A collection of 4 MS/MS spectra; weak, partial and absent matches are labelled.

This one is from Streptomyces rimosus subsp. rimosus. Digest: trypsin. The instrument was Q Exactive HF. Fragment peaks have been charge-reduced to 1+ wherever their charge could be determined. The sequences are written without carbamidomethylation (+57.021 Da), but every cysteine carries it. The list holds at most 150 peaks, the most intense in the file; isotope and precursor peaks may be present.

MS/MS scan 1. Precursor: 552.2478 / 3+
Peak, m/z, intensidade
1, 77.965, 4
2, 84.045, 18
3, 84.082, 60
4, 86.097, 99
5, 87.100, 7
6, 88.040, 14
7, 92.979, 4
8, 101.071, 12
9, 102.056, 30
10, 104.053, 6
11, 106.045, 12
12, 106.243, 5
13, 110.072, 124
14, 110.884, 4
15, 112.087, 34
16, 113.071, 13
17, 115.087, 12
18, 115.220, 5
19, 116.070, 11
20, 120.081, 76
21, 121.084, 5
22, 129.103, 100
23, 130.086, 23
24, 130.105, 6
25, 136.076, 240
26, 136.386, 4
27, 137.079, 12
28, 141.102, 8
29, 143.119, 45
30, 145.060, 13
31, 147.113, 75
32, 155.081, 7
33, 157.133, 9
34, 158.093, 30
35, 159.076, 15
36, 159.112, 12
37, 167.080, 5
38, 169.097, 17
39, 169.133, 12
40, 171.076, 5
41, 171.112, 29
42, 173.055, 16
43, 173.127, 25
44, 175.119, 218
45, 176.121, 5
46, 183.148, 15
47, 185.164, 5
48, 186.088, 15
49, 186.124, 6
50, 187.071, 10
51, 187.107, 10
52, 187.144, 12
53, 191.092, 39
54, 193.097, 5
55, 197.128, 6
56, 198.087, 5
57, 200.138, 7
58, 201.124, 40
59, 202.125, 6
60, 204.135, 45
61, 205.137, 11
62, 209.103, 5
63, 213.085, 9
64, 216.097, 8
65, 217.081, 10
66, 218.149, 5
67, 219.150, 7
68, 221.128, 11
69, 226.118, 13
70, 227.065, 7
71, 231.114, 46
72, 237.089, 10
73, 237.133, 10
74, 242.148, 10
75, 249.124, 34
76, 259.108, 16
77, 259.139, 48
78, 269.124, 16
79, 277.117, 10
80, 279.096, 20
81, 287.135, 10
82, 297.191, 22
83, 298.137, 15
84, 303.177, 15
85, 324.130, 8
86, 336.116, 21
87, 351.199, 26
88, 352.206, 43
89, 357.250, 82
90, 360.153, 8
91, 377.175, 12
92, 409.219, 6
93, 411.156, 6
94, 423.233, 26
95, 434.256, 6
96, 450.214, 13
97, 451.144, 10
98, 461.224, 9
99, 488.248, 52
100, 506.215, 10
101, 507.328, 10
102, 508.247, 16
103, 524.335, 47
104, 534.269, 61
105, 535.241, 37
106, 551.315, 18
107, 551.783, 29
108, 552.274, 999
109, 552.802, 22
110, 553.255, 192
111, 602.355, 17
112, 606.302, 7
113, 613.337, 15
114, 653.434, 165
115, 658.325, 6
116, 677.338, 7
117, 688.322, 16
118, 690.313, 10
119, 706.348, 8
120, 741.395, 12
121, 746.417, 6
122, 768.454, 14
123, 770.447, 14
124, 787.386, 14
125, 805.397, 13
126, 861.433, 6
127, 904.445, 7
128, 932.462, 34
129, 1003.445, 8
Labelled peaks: Imm-E-H2O 84.045, Imm-Q 101.071, a(1) 102.056, Imm-M 104.053, Imm-H 110.072, Imm-R-NH3 112.087, Imm-F 120.081, Imm-F iso1 121.084, Imm-Y 136.076, Imm-Y iso1 137.079, y(1)-NH3 158.093, y(1) 175.119, y(1) iso1 176.121, a(2) 249.124, b(2)-H2O 259.108, b(2) 277.117, y(2) 303.177, int GEH 324.130, y(3) 450.214, y(5) 606.302, y(6)-CH4SO 613.337, y(6) 677.338, y(7)-CH4SO 741.395, y(7) 805.397
Rank 1: EFSGEHYQAGVM[Oxidation]QR (99%)
Mods: oxidation on M12
From protein: Glutamyl-tRNA(Gln) amidotransferase subunit A (gatA1, A0ABY3YZT0)
Taxon: Streptomyces rimosus
Neutral mass: 1653.722 Da

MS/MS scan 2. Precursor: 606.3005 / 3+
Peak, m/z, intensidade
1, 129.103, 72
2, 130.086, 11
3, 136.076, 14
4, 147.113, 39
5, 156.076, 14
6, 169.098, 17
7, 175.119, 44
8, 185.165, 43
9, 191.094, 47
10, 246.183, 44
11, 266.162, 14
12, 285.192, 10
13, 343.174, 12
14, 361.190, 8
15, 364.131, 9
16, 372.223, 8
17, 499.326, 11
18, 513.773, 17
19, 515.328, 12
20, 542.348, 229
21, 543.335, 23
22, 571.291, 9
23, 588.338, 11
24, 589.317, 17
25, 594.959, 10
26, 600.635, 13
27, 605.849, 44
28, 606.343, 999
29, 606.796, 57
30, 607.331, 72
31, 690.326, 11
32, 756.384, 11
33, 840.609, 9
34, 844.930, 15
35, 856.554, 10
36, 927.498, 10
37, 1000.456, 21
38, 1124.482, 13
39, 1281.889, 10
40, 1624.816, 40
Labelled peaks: y(1)-H2O 129.103, y(1)-NH3 130.086, y(1) 147.113, b(2)-NH3 169.098, y(2) 246.183, b(3) 285.192, prec-NH3^3 600.635
Rank 1: KGVVTADRDEHM[Oxidation]TDVK (60%); alternatively anything else (40%)
Neutral mass: 1815.880 Da

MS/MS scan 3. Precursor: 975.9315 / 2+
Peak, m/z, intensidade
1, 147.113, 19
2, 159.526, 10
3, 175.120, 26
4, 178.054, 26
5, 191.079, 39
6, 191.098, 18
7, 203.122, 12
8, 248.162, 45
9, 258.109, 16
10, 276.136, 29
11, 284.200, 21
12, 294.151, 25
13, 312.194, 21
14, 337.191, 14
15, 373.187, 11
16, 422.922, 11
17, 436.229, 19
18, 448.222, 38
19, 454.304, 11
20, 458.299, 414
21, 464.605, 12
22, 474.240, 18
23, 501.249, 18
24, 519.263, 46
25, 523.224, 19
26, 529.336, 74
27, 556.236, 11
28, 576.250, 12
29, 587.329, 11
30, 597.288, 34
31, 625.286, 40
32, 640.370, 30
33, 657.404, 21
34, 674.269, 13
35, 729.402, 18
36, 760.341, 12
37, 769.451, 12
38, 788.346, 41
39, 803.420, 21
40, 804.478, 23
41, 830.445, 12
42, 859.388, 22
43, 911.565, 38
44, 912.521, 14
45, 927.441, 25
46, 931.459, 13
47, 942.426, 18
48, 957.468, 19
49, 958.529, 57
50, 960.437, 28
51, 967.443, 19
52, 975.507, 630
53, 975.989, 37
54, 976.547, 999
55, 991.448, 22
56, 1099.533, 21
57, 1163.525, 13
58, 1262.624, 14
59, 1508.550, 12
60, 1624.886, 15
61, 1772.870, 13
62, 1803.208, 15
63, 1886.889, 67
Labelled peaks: y(1) 147.113, a(2) 203.122, y(2) 294.151, y(4) 436.229, a(5) 597.288, b(5) 625.286, b(6) 788.346, b(7) 859.388, b(8)-H2O 942.426, b(8) 960.437, prec-NH3^2 967.443, y(9) 991.448, y(11)-CH4SO 1099.533, y(11) 1163.525
Rank 1: MVQEHYATPDDIDAAM[Oxidation]K (90%)
Mods: oxidation on M16
From protein: 3-hydroxybutyryl-CoA dehydrogenase (mmgB1, A0ABY3YV66)
Taxon: Streptomyces rimosus
Neutral mass: 1949.848 Da

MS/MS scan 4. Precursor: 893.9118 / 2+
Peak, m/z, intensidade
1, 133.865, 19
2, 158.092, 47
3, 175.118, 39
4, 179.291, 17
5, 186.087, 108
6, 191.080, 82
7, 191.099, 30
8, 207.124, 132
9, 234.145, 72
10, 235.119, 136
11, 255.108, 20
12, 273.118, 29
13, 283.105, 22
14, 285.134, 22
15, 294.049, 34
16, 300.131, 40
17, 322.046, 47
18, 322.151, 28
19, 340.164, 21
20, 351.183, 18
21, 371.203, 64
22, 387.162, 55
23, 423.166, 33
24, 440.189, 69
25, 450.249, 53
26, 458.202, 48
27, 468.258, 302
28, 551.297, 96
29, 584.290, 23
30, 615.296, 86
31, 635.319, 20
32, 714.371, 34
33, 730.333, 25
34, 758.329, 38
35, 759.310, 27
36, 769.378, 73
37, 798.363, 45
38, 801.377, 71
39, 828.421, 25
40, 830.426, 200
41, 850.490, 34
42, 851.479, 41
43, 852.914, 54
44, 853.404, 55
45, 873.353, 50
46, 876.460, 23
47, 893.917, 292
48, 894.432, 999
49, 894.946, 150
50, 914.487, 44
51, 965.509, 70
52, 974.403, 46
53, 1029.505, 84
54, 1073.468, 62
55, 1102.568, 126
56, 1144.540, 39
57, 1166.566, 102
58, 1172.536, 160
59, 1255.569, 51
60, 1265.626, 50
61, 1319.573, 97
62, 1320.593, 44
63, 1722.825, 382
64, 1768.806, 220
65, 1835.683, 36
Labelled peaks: a(2) 158.092, b(2) 186.087, int PH-CO 207.124, y(2) 234.145, int PH 235.119, int ANS-H2O 255.108, int ANS 273.118, b(3)-NH3 283.105, b(3) 300.131, int PHS 322.151, y(3) 371.203, b(4) 387.162, b(5)-H2O 440.189, y(4)-H2O 450.249, b(5) 458.202, y(4) 468.258, y(5)-CH4SO 551.297, y(5) 615.296, y(6) 714.371, a(7) 730.333, b(7) 758.329, y(14)-CH4SO^2 769.378, y(14)^2 801.377, b(8) 873.353, prec^2 893.917, y(8) 914.487, y(9)-CH4SO 965.509, b(9) 974.403, y(9) 1029.505, b(10) 1073.468, y(10)-CH4SO 1102.568, a(11) 1144.540, y(10) 1166.566, b(11) 1172.536, b(12)-CH4SO 1255.569, y(11)-CH4SO 1265.626, b(12) 1319.573
Rank 1: NANSAYHDTVVM[Oxidation]PHSK (99%)
Mods: oxidation on M12
From protein: Small ribosomal subunit protein uS8 (rpsH, A0ABY3Z466)
Taxon: Streptomyces rimosus
Neutral mass: 1785.809 Da